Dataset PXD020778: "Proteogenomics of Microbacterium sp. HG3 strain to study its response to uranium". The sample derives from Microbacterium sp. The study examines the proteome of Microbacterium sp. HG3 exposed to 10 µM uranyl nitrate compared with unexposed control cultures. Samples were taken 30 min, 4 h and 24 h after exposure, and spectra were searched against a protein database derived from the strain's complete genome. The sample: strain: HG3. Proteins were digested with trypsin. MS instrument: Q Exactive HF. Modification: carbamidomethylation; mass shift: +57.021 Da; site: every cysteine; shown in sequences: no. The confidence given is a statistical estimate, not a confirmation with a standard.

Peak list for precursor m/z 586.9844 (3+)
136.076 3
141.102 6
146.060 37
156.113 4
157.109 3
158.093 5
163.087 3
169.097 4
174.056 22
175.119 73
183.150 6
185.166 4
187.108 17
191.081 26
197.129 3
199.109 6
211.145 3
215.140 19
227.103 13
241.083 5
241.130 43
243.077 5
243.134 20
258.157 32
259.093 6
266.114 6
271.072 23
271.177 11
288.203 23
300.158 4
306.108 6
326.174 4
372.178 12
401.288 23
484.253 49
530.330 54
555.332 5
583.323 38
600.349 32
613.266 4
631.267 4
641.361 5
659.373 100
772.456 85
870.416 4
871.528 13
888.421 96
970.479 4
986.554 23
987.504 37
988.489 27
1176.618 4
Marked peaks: {"y1": 175.119, "y2": 288.203, "y3": 401.288, "y4": 530.330, "y5": 659.373, "y6": 772.456, "y7": 871.528, "y8": 986.554, "y9": 1176.618, "b2": 258.157, "b4": 484.253, "b5": 583.323, "b7": 888.421, "y1-H2O": 157.109, "y1-NH3": 158.093, "y2-NH3": 271.177, "y5-H2O": 641.361, "b2-NH3": 241.130, "b7-H2O": 870.416, "internal-PE-CO": 199.109, "internal-LE-CO": 215.140, "internal-PE": 227.103, "internal-EE-H2O": 241.083, "internal-LE": 243.134, "internal-EE": 259.093, "internal-W(+3.99)D": 306.108, "internal-PEV": 326.174, "internal-LEE": 372.178}
Suggested sequence: TRPEVW(+3.99)DVLEEIIR
Confidence: 90%
Modifications: oxidation to kynurenine on W6 | Intensity explained: 73% | Cleavages seen: 11 of 13 | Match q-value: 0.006 | Stretches of unproven order: T1-R2, P3-E4